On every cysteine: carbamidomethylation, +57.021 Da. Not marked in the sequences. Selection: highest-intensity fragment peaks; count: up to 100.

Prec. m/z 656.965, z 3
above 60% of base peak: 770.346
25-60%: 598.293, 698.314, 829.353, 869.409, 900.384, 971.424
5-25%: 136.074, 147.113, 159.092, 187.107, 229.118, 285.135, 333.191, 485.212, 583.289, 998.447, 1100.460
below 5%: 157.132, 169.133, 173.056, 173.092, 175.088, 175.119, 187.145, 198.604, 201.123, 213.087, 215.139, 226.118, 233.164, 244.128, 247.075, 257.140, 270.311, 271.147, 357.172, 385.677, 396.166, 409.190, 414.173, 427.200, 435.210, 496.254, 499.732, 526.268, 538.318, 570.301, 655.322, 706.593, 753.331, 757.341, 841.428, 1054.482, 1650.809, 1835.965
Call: HFEAIGDVEAAMDSYWK
Confidence: 0.99
Modifications: none | Elemental formula: C89H125N21O28S | Bond coverage: 15 of 16 | Protein match: COP9 signalosome complex subunit 1 (SMACR_02267, A0A8S8ZEI0) | Organism: Sordaria macrospora | Precursor neutral mass: 1967.873 Da | Order taken from the database: H1-F2
Ion assignments:
immonium Y 136.074
y1+ 147.113
immonium W 159.092
internal-GD 173.056
internal-VE-CO 201.123
internal-VE 229.118
internal-MD 247.075
a2+ 257.140
b2+ 285.135
y2+ 333.191
b7++ 385.677
b3-H2O+ 396.166
b3+ 414.173
b8++ 435.210
b4+ 485.212
y3+ 496.254
b9++ 499.732
a5+ 570.301
y4+ 583.289
b5+ 598.293
b6+ 655.322
y5+ 698.314
b7+ 770.346
y6+ 829.353
b8+ 869.409
y7+ 900.384
y8+ 971.424
b9+ 998.447
y9+ 1100.460

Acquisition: Organism(s): Sordaria macrospora. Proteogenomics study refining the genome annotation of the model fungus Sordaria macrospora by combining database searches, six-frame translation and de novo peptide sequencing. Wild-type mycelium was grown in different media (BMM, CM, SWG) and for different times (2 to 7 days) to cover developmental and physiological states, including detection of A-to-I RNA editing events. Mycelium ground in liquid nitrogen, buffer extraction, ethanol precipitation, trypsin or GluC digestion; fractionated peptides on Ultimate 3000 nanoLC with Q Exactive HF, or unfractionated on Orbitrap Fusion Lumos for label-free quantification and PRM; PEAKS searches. Experimental condition: strain: R19027 (wild type); genotype: wild type; genome: PRJNA391581; material: mycelium; time: 7 days; medium: BMM liquid medium; method: trypsin digestion, pH 8. Proteins were cut into peptides with trypsin.